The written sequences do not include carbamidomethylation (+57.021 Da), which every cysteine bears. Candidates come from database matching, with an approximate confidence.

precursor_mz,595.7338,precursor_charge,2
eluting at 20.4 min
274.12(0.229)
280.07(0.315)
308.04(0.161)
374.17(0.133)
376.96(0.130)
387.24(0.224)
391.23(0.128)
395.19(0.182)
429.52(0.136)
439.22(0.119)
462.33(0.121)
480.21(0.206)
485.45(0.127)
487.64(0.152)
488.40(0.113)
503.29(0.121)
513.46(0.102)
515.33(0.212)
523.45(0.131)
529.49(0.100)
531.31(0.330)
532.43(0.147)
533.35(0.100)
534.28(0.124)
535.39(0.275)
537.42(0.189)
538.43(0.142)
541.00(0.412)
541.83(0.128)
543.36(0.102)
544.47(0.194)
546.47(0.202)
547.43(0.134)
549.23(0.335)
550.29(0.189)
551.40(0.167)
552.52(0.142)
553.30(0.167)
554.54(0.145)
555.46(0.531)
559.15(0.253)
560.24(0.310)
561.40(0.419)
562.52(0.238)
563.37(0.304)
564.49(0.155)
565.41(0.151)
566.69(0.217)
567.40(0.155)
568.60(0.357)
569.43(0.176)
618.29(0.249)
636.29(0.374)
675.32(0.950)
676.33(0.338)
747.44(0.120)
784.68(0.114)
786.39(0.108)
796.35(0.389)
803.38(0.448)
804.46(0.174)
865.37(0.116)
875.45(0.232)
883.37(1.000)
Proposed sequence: CFSCSSASER [99%]
Mods: only the fixed ones
Theoretical neutral mass: 1189.4492 Da
Precursor mass error: +3.2 ppm
Matched intensity: 24%
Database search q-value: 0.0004
Fragment matches:
m/z 280.07: a2
m/z 308.04: b2
m/z 374.17: y3-NH3
m/z 391.23: y3
m/z 395.19: b3
m/z 462.33: y4
m/z 549.23: y5
m/z 618.29: y6-H2O
m/z 636.29: y6
m/z 796.35: y7
m/z 865.37: y8-H2O
m/z 883.37: y8

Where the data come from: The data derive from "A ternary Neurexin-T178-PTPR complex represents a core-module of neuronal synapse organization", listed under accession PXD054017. Organisms in this study: Mus musculus and Rattus norvegicus. Sample details: material: brain membrane fraction; treatment: affinity purification with anti-NRX1-3; method: Orbitrap Elite, CID top10. The peptides come from proteins digested with trypsin. Ion dissociation was performed by CID. Fragment masses are of low resolution, good to about 0.5 m/z.